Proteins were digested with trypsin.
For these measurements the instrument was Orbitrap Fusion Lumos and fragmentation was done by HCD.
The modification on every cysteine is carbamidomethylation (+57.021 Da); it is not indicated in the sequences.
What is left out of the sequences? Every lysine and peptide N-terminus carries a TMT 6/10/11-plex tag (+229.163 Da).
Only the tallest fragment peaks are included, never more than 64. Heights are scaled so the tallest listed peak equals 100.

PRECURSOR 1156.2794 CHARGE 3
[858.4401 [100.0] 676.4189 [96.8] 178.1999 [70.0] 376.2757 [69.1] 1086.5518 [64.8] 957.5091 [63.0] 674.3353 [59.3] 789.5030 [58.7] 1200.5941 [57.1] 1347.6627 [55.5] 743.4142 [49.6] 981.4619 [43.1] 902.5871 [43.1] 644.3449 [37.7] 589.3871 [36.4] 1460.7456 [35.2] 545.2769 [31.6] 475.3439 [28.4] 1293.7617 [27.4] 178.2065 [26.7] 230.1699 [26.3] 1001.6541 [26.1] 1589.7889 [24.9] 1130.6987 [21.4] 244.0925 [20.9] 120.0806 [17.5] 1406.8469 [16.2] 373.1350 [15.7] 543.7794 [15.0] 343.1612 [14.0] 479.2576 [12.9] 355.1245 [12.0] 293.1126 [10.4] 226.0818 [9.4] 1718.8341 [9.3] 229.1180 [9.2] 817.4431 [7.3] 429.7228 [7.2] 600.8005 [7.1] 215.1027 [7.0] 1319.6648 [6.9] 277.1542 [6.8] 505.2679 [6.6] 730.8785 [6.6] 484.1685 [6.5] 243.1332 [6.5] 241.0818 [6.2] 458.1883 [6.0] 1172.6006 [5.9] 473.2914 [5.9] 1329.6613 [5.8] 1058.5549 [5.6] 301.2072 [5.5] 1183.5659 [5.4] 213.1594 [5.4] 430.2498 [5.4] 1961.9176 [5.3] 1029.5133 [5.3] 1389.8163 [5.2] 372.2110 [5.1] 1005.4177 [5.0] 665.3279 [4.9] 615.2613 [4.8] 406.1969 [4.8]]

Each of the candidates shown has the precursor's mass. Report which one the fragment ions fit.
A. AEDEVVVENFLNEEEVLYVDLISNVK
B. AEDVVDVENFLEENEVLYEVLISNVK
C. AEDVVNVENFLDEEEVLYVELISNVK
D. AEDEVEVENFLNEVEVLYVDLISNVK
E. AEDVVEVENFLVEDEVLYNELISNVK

(B)
b and y ions matched to peaks: 9 for A, 24 for B, 15 for C, 9 for D and 11 for E.

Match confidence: very strong, 99%
Marked peaks: 120.0806 is immonium F | 213.1594 is internal VL | 215.1027 is internal DV | 226.0818 is internal EN-H2O | 229.1180 is internal VE | 230.1699 is whole tag | 243.1332 is internal LE | 244.0925 is internal EN | 277.1542 is internal LY | 293.1126 is internal YE | 301.2072 is b1 | 343.1612 is internal VEN | 355.1245 is internal EEN-H2O | 373.1350 is internal EEN | 376.2757 is y1 | 406.1969 is internal LYE | 430.2498 is b2 | 458.1883 is internal DVEN | 475.3439 is y2 | 505.2679 is internal EVLY | 545.2769 is b3 | 589.3871 is y3 | 644.3449 is b4 | 676.4189 is y4 | 743.4142 is b5 | 789.5030 is y5 | 858.4401 is b6 | 902.5871 is y6 | 957.5091 is b7 | 1001.6541 is y7 | 1058.5549 is a8 | 1086.5518 is b8 | 1130.6987 is y8 | 1172.6006 is a9 | 1183.5659 is b9-NH3 | 1200.5941 is b9 | 1293.7617 is y9 | 1319.6648 is a10 | 1329.6613 is b10-H2O | 1347.6627 is b10 | 1389.8163 is y10-NH3 | 1406.8469 is y10 | 1460.7456 is b11 | 1589.7889 is b12 | 1718.8341 is b13 | 1961.9176 is b15